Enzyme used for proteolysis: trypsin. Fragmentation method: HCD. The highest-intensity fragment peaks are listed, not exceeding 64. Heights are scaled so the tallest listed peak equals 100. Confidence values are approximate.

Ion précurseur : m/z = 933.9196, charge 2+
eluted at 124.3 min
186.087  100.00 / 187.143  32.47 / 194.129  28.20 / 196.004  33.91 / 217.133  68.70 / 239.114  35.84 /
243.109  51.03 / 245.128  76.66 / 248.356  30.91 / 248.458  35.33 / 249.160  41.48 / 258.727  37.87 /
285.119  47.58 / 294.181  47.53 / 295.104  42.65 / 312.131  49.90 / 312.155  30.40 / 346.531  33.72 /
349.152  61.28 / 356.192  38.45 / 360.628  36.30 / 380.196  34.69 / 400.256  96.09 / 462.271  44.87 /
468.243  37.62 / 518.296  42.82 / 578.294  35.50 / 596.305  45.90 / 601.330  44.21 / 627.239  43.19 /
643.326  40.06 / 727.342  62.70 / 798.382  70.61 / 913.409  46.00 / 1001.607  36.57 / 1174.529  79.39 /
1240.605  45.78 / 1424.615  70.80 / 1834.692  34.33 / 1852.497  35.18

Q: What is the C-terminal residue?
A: Lysine, K.

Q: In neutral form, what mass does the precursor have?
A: Neutral mass = 2 × (m/z − 1.00728) = 1865.825 Da.

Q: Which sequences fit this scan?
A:
1. GNASLSYNFDAMQSSFK	99%

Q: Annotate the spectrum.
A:
243.109,b3
294.181,y2
312.131,b4-H2O
468.243,y4
578.294,y5-H2O
596.305,y5
727.342,y6
798.382,y7
913.409,y8
1174.529,y10
1424.615,y12

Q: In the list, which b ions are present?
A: b3.

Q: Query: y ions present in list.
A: y2, y4, y5, y6, y7, y8, y10 and y12.